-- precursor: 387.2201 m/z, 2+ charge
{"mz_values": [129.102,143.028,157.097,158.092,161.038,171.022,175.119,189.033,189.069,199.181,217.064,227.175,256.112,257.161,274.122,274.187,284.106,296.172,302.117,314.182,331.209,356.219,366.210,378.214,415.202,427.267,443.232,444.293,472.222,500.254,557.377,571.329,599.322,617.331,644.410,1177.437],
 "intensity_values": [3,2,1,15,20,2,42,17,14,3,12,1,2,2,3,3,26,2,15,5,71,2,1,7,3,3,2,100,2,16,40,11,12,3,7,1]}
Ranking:
1. M[Oxidation]S[Dehydrated]ILGVR - 90%
Calculated mass: 772.4265 Da
Explained intensity: 77%
Taxon: Homo sapiens
Measured neutral mass: 772.426 Da
Fragment annotation: y4 (444.29); y3 (331.21); y1 (175.12); y5 (557.38); b5 (500.25); y1-17 (158.09); a2 (189.07); b2 (217.06); b6 (599.32); a6 (571.33); p-18(2+) (378.21); y3-17 (314.18); internal-IL-28 (199.18); y4-17 (427.27); internal-GV-28 (129.10); y2 (274.19); y2-17 (257.16); b4 (443.23); internal-GV (157.10); internal-IL (227.18)

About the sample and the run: Material from Homo sapiens was analysed. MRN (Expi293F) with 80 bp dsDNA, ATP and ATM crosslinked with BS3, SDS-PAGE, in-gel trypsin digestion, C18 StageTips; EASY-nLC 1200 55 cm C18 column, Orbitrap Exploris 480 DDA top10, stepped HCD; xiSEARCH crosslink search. Sample conditions: material: purified recombinant MRN complex with ATM and DNA; strain: Expi293F (expression host); treatment: BS3 crosslinking with 80 bp dsDNA, ATP and ATM; extract: in-gel trypsin digest. Proteins were subjected to digestion with trypsin. Tandem mass spectra were obtained on Orbitrap Exploris 480. The peak lists were processed by MaxQuant, which moves fragments of known charge to their 1+ m/z.